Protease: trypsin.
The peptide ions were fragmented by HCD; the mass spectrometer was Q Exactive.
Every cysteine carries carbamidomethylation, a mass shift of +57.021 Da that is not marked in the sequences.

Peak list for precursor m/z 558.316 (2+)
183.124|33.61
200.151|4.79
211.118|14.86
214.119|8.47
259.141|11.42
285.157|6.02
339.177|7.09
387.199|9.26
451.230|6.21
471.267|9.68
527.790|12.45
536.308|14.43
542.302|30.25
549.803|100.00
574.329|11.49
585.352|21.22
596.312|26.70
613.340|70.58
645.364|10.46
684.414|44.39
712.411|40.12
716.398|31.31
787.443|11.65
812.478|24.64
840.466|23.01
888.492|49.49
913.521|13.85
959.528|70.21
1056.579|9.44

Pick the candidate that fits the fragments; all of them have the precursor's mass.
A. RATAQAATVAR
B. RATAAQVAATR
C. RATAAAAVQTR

Choice C, RATAAAAVQTR. b and y ions that find a matching peak: 5 for A, 7 for B and 11 for C.

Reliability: secure, 99%
Explained peaks: prec-NH3++ at 549.803, b7+ at 613.340, y10+ at 959.528, y9+ at 888.492, a8+ at 684.414, b8+ at 712.411, y7+ at 716.398, b6+ at 542.302, b7-NH3+ at 596.312, b9+ at 840.466, b2-NH3+ at 211.118, y8+ at 787.443, y5+ at 574.329, y2-NH3+ at 259.141, y6+ at 645.364, b5+ at 471.267, y3-NH3+ at 387.199, AAA internal at 214.119, AAAA internal at 285.157, a2+ at 200.151